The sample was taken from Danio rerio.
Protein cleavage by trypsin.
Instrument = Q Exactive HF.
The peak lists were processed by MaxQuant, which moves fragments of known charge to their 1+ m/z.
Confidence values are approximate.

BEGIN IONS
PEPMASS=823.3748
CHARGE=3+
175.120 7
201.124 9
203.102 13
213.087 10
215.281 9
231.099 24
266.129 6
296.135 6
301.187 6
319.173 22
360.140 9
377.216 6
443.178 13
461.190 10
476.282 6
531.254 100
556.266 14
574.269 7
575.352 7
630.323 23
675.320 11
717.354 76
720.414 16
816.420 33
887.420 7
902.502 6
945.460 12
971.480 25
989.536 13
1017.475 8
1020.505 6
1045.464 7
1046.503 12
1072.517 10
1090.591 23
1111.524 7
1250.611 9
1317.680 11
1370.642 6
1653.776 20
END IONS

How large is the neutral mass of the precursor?
Computed: 2467.103 Da. Method: (m/z − 1.00728) × 3.

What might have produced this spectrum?
TEETITEETTGTETEVSVPDSGR
Chance of being right: 0.99

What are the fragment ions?
y1 = 175.12, y3 = 319.17, y5 = 531.25, y5++ = 266.13, y6 = 630.32, y7 = 717.35, y8 = 816.42, y9 = 945.46, y10 = 1046.50, b2 = 231.10, b3 = 360.14, b4 = 461.19, b5 = 574.27, b6 = 675.32, b2-H2O = 213.09, b4-H2O = 443.18, b5-H2O = 556.27, a2 = 203.10

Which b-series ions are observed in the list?
b2, b3, b4, b5 and b6.

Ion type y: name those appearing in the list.
y1, y3, y5, y6, y7, y8, y9 and y10.

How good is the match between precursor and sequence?
Calculation gives m/z 823.3768, hence an error of -2.4 ppm.

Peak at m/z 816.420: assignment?
m/z 816.420 is due to y8, that is, the last 8 residues (VSVPDSGR), charge 1+.